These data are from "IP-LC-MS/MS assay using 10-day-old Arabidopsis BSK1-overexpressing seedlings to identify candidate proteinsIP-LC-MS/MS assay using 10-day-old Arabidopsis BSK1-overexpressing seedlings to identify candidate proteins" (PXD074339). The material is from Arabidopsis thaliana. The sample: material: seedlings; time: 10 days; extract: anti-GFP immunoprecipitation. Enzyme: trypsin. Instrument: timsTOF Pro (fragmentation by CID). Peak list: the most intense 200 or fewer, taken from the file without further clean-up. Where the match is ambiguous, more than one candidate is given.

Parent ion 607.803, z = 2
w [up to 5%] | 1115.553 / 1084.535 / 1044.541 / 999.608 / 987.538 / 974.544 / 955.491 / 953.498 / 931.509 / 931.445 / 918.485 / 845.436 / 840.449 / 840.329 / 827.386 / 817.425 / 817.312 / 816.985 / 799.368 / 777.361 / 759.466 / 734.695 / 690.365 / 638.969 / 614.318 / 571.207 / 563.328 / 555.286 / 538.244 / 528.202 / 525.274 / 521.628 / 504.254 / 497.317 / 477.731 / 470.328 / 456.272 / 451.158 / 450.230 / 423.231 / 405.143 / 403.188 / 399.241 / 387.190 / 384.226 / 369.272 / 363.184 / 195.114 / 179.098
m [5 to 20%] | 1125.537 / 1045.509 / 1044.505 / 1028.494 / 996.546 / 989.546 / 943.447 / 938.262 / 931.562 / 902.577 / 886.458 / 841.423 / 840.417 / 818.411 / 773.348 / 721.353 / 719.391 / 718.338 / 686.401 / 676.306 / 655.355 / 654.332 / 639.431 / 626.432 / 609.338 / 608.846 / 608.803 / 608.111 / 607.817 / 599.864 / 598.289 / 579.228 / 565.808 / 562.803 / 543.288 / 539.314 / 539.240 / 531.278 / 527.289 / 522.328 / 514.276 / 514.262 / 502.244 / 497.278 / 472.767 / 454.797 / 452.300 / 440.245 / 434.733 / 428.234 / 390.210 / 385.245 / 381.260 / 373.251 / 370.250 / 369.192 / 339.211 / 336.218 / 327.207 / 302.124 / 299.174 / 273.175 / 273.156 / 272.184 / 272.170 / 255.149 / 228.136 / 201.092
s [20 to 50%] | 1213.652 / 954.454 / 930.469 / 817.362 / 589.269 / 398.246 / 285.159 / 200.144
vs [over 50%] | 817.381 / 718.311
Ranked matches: {"VANLVESDDPR": "99%"}
Mods: none
Elemental formula: C50H83N15O20
Matched intensity: 33%
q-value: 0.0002
Peaks accounted for: 255.149 (y2-NH3), 272.170 (y2), 285.159 (b3), 299.174 (int ANL), 327.207 (int NLV), 369.192 (y3-H2O), 370.250 (a4), 398.246 (b4), 497.317 (b5), 589.269 (y5), 607.817 (p 2+), 718.311 (y6), 799.368 (y7-H2O), 817.362 (y7), 930.469 (y8), 943.447 (b9), 1044.505 (y9), 1115.553 (y10)